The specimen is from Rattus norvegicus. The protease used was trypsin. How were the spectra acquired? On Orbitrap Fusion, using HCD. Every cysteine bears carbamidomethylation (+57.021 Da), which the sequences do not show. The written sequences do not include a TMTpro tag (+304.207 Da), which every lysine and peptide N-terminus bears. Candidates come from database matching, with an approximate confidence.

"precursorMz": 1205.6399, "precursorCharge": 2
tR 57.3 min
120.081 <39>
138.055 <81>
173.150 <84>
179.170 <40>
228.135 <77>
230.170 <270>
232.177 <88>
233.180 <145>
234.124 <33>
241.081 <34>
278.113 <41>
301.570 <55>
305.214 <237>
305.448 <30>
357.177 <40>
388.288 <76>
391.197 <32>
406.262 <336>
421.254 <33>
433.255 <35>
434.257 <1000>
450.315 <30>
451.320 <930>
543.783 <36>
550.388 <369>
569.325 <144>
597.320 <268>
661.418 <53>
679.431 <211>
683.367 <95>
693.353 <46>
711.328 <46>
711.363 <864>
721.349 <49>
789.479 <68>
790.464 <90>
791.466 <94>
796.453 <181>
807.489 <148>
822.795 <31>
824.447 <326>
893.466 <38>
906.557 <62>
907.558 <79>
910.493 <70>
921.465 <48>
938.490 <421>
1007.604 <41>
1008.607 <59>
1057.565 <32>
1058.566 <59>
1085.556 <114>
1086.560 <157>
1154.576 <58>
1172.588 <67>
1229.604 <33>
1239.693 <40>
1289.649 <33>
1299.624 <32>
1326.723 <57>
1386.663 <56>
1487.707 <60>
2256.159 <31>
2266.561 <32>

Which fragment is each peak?
m/z 451.320: y1 +K
m/z 550.388: y2 +V
m/z 679.431: y3 +E
m/z 807.489: y4 +Q
m/z 906.557: y5 +V
m/z 1007.604: y6 +T
m/z 434.257: b1 +E
m/z 597.320: b2 +Y
m/z 711.363: b3 +N
m/z 824.447: b4 +L
m/z 938.490: b5 +N
m/z 1085.556: b6 +F
m/z 1172.588: b7 +S
m/z 1229.604: b8 +G
m/z 661.418: y3-H2O
m/z 789.479: y4-H2O
m/z 790.464: y4-NH3
m/z 693.353: b3-H2O
m/z 921.465: b5-NH3
m/z 1154.576: b7-H2O
m/z 1299.624: b9-NH3
m/z 1487.707: b11-NH3
m/z 406.262: a1
m/z 569.325: a2
m/z 683.367: a3
m/z 796.453: a4
m/z 910.493: a5
m/z 1057.565: a6
m/z 228.135: internal NL
m/z 278.113: internal YN
m/z 357.177: internal VQE
m/z 391.197: internal YNL
m/z 120.081: Imm-F
m/z 305.214: whole tag

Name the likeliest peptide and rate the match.
EYNLNFSGSSTVQEVK, 99%

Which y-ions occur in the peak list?
y1, y2, y3, y4, y5 and y6.

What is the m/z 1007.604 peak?
What appears at m/z 1007.604 is y6, namely the last 6 residues (TVQEVK), charge 1+.

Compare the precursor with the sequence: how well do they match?
The m/z calculates to 1205.6409, so the error is -0.9 ppm.

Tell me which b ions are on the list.
b1, b2, b3, b4, b5, b6, b7 and b8.